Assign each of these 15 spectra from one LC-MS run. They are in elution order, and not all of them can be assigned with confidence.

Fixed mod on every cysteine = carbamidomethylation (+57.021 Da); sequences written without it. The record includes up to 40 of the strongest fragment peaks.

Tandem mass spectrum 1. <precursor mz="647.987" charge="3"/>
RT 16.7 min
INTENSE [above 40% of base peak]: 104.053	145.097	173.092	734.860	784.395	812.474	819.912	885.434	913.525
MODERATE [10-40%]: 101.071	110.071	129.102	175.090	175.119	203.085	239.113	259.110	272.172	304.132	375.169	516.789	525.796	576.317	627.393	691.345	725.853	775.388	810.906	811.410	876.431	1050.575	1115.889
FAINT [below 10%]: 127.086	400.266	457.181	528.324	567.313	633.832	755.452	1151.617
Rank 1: TAMAVSDDTHTGGAVQKPR
Estimated probability: 0.99
Mods: none | Bond coverage: 16 of 18 | Source protein: Probable conserved membrane protein (Rv0227c, P96409) | Organism: Mycobacterium tuberculosis | Order taken from the database: T1-A2, G13-A14
Assignments: 734.860 = y(14)²⁺ | 819.912 = y(16)²⁺ | 173.092 = b(2) | 145.097 = a(2) | 784.395 = y(15)²⁺ | 104.053 = M immonium | 913.525 = y(9) | 885.434 = y(17)²⁺ | 812.474 = y(8) | 304.132 = b(3) | 203.085 = int. AM | 272.172 = y(2) | 375.169 = b(4) | 725.853 = y(14)-H2O²⁺ | 576.317 = y(11)²⁺ | 811.410 = y(16)-H2O²⁺ isotope | 775.388 = y(15)-H2O²⁺ | 175.090 = int. AM-CO | 1050.575 = y(10) | 516.789 = y(10)-H2O²⁺ | 175.119 = y(1) | 110.071 = H immonium | 525.796 = y(10)²⁺ | 627.393 = y(5) | 810.906 = y(16)-H2O²⁺ | 691.345 = y(13)²⁺ | 876.431 = y(17)-H2O²⁺ | 101.071 = Q immonium | 239.113 = int. TH | 633.832 = y(12)²⁺ | 567.313 = y(11)-H2O²⁺ | 528.324 = y(4) | 755.452 = y(7) | 400.266 = y(3) | 1151.617 = y(11)

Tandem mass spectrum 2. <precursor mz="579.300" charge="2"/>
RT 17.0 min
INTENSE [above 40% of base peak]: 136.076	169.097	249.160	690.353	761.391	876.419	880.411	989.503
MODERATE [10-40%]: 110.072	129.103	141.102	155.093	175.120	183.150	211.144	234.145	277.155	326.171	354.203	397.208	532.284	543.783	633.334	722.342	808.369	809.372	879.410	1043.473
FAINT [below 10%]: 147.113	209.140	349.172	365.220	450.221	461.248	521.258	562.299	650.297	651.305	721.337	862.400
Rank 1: APIDAGTAASQR
Estimated probability: 0.99
Mods: none | Bond coverage: 9 of 11 | Source protein: ESX-1 secretion-associated protein EspE (espE, P9WJD3) | Organism: Mycobacterium tuberculosis | Order taken from the database: A9-Q11
Assignments: 876.419 = y(9) | 169.097 = b(2) | 690.353 = y(7) | 761.391 = y(8) | 989.503 = y(10) | 141.102 = a(2) | 183.150 = int. PI-CO | 326.171 = int. PID | 397.208 = b(4) | 543.783 = y(11)²⁺ | 633.334 = y(6) | 532.284 = y(5) | 211.144 = int. PI | 175.120 = y(1) | 461.248 = y(4)
Further peaks fit a co-eluting peptide: LYASAEATDSK, charge 2, m/z 578.28; its peaks: 147.113 = y(1) | 234.145 = y(2) | 277.155 = b(2) | 349.172 = y(3) | 450.221 = y(4) | 521.258 = y(5) | 650.297 = y(6) | 721.337 = y(7) | 808.369 = y(8) | 879.410 = y(9)

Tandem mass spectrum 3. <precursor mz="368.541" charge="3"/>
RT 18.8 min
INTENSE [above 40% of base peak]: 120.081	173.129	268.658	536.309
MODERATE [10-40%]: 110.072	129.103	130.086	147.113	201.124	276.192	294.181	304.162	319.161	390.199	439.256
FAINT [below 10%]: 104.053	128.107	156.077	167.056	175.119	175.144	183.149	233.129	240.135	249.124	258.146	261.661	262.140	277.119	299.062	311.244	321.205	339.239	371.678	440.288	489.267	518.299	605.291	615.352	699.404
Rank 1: FEKPIVAGDK
Estimated probability: 0.99
Mods: none | Bond coverage: 7 of 9 | Source protein: UPF0336 protein Rv0635 (Rv0635, P9WFK1) | Organism: Mycobacterium tuberculosis | Order taken from the database: F1-E2, P4-I5
Assignments: 120.081 = F immonium | 390.199 = y(4) | 129.103 = y(1)-H2O | 147.113 = y(1) | 319.161 = y(3) | 130.086 = y(1)-NH3 | 699.404 = y(7) | 489.267 = y(5) | 262.140 = y(2) | 249.124 = a(2) | 615.352 = b(5) | 277.119 = b(2) | 339.239 = int. KPI

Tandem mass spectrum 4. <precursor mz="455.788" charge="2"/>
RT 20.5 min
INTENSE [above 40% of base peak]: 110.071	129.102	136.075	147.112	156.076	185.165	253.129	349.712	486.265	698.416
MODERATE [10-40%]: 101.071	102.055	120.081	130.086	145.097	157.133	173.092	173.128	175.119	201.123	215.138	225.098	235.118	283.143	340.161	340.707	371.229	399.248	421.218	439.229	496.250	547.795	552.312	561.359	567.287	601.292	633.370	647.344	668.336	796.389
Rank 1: IVHSITIK
Estimated probability: 0.99
Mods: none | Bond coverage: 4 of 7 | Source protein: Uncharacterized protein Rv1260 (Rv1260, P9WM51) | Organism: Mycobacterium tuberculosis | Order taken from the database: S4-I7
Assignments: 349.712 = y(6)²⁺ | 110.071 = H immonium | 185.165 = a(2) | 698.416 = y(6) | 147.112 = y(1) | 129.102 = y(1)-H2O | 561.359 = y(5) | 130.086 = y(1)-NH3 | 399.248 = y(7)²⁺ | 439.229 = int. HSIT | 340.707 = y(6)-H2O²⁺ | 633.370 = b(6)-H2O

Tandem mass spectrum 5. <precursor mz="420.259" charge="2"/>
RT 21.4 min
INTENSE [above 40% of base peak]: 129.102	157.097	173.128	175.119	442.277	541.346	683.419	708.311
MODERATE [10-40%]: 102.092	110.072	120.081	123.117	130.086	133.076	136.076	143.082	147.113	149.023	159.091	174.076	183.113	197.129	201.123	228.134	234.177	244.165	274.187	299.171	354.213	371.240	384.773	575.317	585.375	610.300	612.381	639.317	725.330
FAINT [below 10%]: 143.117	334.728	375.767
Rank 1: GVAAVAPVR
Estimated probability: 0.99
Mods: none | Bond coverage: 7 of 8 | Source protein: Dihydroorotate dehydrogenase (quinone) (pyrD, P9WHL1) | Organism: Mycobacterium tuberculosis | Order taken from the database: G1-V2
Assignments: 129.102 = a(2) | 541.346 = y(5) | 175.119 = y(1) | 442.277 = y(4) | 683.419 = y(7) | 157.097 = b(2) | 228.134 = b(3) | 612.381 = y(6) | 274.187 = y(2) | 371.240 = y(3) | 299.171 = b(4) | 354.213 = y(3)-NH3 | 143.082 = int. AA | 197.129 = int. PV

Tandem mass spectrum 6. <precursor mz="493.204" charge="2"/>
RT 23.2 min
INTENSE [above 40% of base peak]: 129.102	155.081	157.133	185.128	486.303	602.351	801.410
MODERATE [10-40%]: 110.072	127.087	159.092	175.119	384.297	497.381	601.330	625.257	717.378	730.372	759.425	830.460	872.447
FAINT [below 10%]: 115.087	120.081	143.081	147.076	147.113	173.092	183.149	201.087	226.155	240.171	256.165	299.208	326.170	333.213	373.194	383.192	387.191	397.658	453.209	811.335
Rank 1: SSWGDYDR
Estimated probability: 0.90
Mods: none | Bond coverage: 4 of 7 | Source protein: NAD-dependent glutamate dehydrogenase (gdh, A0AB33SP38) | Organism: Mycobacterium tuberculosis | Order taken from the database: G4-D5, Y6-D7
Assignments: 625.257 = y(5) | 159.092 = W immonium | 175.119 = y(1) | 453.209 = y(3) | 811.335 = y(6) | 397.658 = y(6)-NH3²⁺ | 147.076 = a(2)
Further peaks fit a co-eluting peptide: GPIDPTASVK, charge 2, m/z 492.77; its peaks: 147.113 = y(1) | 155.081 = b(2) | 333.213 = y(3) | 383.192 = b(4) | 602.351 = y(6) | 717.378 = y(7) | 830.460 = y(8)

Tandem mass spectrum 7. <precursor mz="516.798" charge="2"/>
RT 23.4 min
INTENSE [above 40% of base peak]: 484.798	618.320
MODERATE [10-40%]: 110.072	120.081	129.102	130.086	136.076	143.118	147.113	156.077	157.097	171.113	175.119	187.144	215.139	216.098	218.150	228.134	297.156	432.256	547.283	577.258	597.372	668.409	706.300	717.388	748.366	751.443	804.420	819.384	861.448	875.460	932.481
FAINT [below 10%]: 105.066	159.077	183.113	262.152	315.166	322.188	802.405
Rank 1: RLDVLAM(ox)AK
Estimated probability: 0.90
Mods: oxidation on M7 | Bond coverage: 4 of 8 | Source protein: Fumarate hydratase class II (fumC, P9WN93) | Organism: Mycobacterium tuberculosis | Order taken from the database: R1-L5
Assignments: 484.798 = parent-CH4SO²⁺ | 129.102 = y(1)-H2O | 668.409 = b(6) | 147.113 = y(1) | 218.150 = y(2) | 130.086 = y(1)-NH3 | 597.372 = b(5) | 751.443 = b(7)-CH4SO
Further peaks fit a co-eluting peptide: VGASVADGLSR, charge 2, m/z 516.28; its peaks: 157.097 = b(2) | 175.119 = y(1) | 228.134 = b(3) | 262.152 = y(2) | 315.166 = b(4) | 432.256 = y(4) | 547.283 = y(5) | 618.320 = y(6) | 717.388 = y(7) | 804.420 = y(8) | 875.460 = y(9) | 932.481 = y(10)

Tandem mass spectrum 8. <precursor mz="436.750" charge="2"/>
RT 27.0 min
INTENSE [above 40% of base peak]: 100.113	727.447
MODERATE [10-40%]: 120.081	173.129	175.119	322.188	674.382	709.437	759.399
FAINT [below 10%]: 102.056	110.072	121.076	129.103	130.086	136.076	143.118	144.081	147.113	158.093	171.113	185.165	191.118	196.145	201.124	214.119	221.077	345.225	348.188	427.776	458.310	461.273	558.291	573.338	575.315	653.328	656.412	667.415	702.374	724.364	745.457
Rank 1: LGEDLAVR
Estimated probability: 0.90
Mods: none | Bond coverage: 6 of 7 | Source protein: Bifunctional AAC/APH (Rv3225c, O05841) | Organism: Mycobacterium tuberculosis | Order taken from the database: A6-V7
Assignments: 759.399 = y(7) | 175.119 = y(1) | 171.113 = b(2) | 458.310 = y(4) | 573.338 = y(5) | 702.374 = y(6) | 345.225 = y(3) | 143.118 = a(2) | 102.056 = E immonium | 158.093 = y(1)-NH3

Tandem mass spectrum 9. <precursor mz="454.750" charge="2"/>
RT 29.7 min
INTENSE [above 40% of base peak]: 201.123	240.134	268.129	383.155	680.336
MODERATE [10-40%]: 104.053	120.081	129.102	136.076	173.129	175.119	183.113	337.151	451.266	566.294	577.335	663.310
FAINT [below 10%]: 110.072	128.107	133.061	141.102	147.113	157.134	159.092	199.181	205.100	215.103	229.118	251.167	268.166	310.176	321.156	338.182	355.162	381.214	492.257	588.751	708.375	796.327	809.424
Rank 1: VTMPVAYK
Estimated probability: 0.99
Mods: none | Bond coverage: 6 of 7 | Source protein: Protein-glutamine gamma-glutamyltransferase K (TGM1, P22735) | Organism: Homo sapiens | Order taken from the database: P4-V5
Assignments: 201.123 = b(2) | 173.129 = a(2) | 577.335 = y(5) | 104.053 = M immonium | 129.102 = y(1)-H2O | 183.113 = b(2)-H2O | 136.076 = Y immonium | 708.375 = y(6) | 147.113 = y(1) | 268.166 = int. PVA | 809.424 = y(7) | 381.214 = y(3) | 310.176 = y(2)

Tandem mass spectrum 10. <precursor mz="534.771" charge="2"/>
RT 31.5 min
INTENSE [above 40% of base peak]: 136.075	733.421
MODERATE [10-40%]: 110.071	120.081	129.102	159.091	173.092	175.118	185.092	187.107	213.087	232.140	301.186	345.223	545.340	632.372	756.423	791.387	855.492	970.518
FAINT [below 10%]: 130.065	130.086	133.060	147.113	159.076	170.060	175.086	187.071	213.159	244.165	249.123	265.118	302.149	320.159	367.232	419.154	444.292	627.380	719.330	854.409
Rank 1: DGYTSTVLGR
Estimated probability: 0.99
Mods: none | Bond coverage: 7 of 9 | Source protein: DNA polymerase I (polA, P9WNU5) | Organism: Mycobacterium tuberculosis | Order taken from the database: D1-Y3
Assignments: 136.075 = Y immonium | 733.421 = y(7) | 632.372 = y(6) | 175.118 = y(1) | 232.140 = y(2) | 545.340 = y(5) | 345.223 = y(3) | 213.159 = int. VL | 444.292 = y(4) | 419.154 = b(4)-H2O | 265.118 = int. YT

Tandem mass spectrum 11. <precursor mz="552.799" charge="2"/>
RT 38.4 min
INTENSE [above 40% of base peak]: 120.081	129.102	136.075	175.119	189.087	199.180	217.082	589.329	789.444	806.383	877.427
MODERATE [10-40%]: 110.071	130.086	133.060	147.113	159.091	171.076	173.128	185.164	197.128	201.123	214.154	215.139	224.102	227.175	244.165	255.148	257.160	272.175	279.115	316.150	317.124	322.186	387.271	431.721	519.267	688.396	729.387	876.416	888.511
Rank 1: SEVTVSDVLR
Estimated probability: 0.99
Mods: none | Bond coverage: 6 of 9 | Source protein: Probable lipase LipD (lipD, P95290) | Organism: Mycobacterium tuberculosis | Order taken from the database: S1-E2, S6-D7, V8-L9
Assignments: 217.082 = b(2) | 789.444 = y(7) | 175.119 = y(1) | 589.329 = y(5) | 189.087 = a(2) | 888.511 = y(8) | 688.396 = y(6) | 387.271 = y(3) | 316.150 = b(3)

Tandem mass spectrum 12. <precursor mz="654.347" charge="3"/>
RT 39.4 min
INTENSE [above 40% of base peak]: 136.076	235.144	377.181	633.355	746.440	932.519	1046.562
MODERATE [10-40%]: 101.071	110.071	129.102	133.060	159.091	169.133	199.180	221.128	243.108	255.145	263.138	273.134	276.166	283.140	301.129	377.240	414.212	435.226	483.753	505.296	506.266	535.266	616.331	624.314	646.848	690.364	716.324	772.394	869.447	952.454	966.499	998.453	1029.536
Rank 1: TFPVHSPNIDHIEVVTR
Estimated probability: 0.60
Assignments: 221.128 = a(2) | 276.166 = y(2) | 110.071 = H immonium | 690.364 = y(12)²⁺ | 646.848 = y(11)²⁺
Further peaks fit a co-eluting peptide: TTGDPPFPGQPPPVANDTR, charge 3, m/z 655.32; its peaks: 716.324 = b(7) | 772.394 = y(7) | 869.447 = y(8) | 966.499 = y(9) | 998.453 = b(10)

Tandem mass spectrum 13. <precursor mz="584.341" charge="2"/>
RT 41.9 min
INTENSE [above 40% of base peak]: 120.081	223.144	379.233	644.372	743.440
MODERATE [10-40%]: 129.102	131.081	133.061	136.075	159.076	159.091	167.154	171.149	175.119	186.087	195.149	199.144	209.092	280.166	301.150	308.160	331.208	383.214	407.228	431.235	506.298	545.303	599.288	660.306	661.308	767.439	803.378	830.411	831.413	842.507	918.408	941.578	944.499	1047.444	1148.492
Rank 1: EPVVVVVDGVR
Estimated probability: 0.99
Mods: none | Bond coverage: 7 of 10 | Source protein: Hydrolase Rv0480c (Rv0480c, P9WJ01) | Organism: Mycobacterium tuberculosis | Order taken from the database: E1-P2, V7-D8, G9-V10
Assignments: 743.440 = y(7) | 644.372 = y(6) | 842.507 = y(8) | 331.208 = y(3) | 175.119 = y(1) | 407.228 = b(4)-H2O | 545.303 = y(5) | 941.578 = y(9) | 209.092 = b(2)-H2O | 308.160 = b(3)-H2O | 506.298 = b(5)-H2O
Further peaks fit a co-eluting peptide: SAANLFTEDGFTDAHR, charge 3, m/z 584.60; its peaks: 159.076 = b(2) | 383.214 = y(3) | 599.288 = y(5) | 803.378 = y(7) | 918.408 = y(8) | 1047.444 = y(9) | 1148.492 = y(10)

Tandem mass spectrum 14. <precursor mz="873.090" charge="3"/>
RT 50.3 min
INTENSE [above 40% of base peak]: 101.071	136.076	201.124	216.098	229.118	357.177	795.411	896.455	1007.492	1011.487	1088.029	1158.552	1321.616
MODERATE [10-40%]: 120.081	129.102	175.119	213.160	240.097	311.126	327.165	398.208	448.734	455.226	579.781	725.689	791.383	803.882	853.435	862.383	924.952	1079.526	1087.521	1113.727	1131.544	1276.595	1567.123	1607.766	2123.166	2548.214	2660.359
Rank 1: VEQSPTQQLDAVYFDTPSHDLAR
Estimated probability: 0.90
Mods: none | Bond coverage: 10 of 22 | Source protein: Uncharacterized protein Rv2226 (Rv2226, P9WLH9) | Organism: Mycobacterium tuberculosis | Order taken from the database: V1-E2, P5-L9, D10-V12, P17-A22
Assignments: 795.411 = y(7) | 1321.616 = y(11) | 229.118 = b(2) | 1088.029 = y(19)²⁺ isotope | 896.455 = y(8) | 201.124 = a(2) | 1158.552 = y(10) | 101.071 = Q immonium | 357.177 = b(3) | 136.076 = Y immonium | 1011.487 = y(9) | 216.098 = int. QS | 1087.521 = y(19)²⁺ | 175.119 = y(1) | 120.081 = F immonium | 398.208 = y(7)²⁺ | 803.882 = y(14)²⁺ | 448.734 = y(8)²⁺ | 455.226 = int. PTQQ | 579.781 = y(10)²⁺ | 327.165 = int. PTQ

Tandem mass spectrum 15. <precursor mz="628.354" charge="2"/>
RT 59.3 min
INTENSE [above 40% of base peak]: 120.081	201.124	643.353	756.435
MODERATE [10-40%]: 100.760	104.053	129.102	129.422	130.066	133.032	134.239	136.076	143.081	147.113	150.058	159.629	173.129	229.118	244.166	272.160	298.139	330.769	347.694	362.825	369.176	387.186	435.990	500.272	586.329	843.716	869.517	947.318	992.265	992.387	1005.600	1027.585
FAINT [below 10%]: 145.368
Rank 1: DISALLGPAVSGR
Estimated probability: 0.90
Mods: none | Bond coverage: 5 of 12 | Source protein: Purine nucleoside phosphorylase Rv2149c (Rv2149c, P9WKD5) | Organism: Mycobacterium tuberculosis | Order taken from the database: D1-I2, S3-A4, P8-R13
Assignments: 643.353 = y(7) | 756.435 = y(8) | 201.124 = a(2) | 586.329 = y(6) | 369.176 = b(4)-H2O | 229.118 = b(2) | 869.517 = y(9) | 500.272 = b(5) | 387.186 = b(4) | 298.139 = b(3)-H2O | 1027.585 = y(11) | 272.160 = int. ISA

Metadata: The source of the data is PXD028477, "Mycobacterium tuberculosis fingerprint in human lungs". Organisms in this study: Homo sapiens and Mycobacterium tuberculosis H37Rv. Experimental condition: material: exhaled breath condensate; extract: total protein, trypsin digest. Proteolysis: trypsin. Instrument: Q Exactive HF-X.